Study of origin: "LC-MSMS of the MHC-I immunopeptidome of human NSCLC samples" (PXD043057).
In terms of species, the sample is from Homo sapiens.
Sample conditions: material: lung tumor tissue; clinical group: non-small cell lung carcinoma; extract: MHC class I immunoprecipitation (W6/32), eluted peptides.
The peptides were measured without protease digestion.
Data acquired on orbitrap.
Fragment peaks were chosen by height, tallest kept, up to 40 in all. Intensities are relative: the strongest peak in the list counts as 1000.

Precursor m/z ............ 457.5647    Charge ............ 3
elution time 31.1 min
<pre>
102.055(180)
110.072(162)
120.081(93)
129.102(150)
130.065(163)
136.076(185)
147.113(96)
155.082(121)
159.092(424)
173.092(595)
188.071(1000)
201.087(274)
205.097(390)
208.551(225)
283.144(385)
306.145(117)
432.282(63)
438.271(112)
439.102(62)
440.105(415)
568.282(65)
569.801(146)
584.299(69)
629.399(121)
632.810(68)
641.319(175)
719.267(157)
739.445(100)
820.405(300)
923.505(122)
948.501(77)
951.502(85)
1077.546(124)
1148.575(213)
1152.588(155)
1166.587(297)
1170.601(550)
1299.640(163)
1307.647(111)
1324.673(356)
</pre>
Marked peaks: {"205.097": "y1", "306.145": "y2", "1170.601": "y9", "1299.640": "y10", "201.087": "b2", "951.502": "b8", "1166.587": "b10", "1152.588": "y9-H2O", "641.319": "y10-H2O++", "820.405": "b7-H2O", "1148.575": "b10-H2O", "173.092": "a2", "923.505": "a8", "102.055": "Imm-E", "110.072": "Imm-H", "159.092": "Imm-W"}
Call: AEESRKHINTW [99%]
Precursor error: -1.2 ppm
Protein: Serpin B9 (SERPINB9, P50453)
Location: 125-135
Taxon: Homo sapiens
Residues the ladder does not order: E3-I8